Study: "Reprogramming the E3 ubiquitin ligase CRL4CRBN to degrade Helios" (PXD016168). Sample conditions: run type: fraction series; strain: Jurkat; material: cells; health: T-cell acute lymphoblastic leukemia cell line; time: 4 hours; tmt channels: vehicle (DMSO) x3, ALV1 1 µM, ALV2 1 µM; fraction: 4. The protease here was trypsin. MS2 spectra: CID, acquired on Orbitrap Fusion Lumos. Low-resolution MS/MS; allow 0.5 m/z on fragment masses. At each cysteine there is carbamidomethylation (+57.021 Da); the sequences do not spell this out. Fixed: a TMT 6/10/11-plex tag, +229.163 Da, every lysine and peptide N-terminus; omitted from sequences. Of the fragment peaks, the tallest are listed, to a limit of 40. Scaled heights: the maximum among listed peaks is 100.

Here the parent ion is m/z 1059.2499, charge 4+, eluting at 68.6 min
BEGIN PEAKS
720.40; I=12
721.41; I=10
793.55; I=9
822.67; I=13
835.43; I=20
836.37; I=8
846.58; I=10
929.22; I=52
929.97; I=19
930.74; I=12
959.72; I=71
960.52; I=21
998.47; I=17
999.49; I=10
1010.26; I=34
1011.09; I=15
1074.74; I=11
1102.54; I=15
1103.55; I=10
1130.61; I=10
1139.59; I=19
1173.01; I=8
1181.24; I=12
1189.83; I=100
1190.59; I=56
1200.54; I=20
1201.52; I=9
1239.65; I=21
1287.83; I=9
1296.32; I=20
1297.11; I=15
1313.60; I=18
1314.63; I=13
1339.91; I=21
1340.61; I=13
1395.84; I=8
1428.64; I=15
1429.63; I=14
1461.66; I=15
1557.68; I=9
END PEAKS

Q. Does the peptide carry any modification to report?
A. Nope.

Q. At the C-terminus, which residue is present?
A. Lysine (K)

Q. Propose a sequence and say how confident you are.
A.
1) QISYNYSDLDQSNVTEETPEGEEHHPVADTENK [0.99]

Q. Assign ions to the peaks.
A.
720.40,y4
793.55,y19^3
835.43,y5 or b5
846.58,y13^2
929.22,b14^2
959.72,y15^2
998.47,b6
999.49,b6 isotope
1010.26,y16^2
1074.74,y17^2
1102.54,y8
1103.55,y8 isotope
1189.83,y19^2
1200.54,b8
1201.52,b8 isotope
1239.65,y9
1296.32,y21^2
1313.60,b9
1314.63,b9 isotope
1339.91,y22^2
1428.64,b10
1461.66,y24^2
1557.68,b25-H2O^2

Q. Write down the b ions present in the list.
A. b6, b8, b9, b10 and b14.

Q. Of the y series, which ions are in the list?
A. y4, y8, y9, y13, y15, y16, y17, y19, y21, y22 and y24.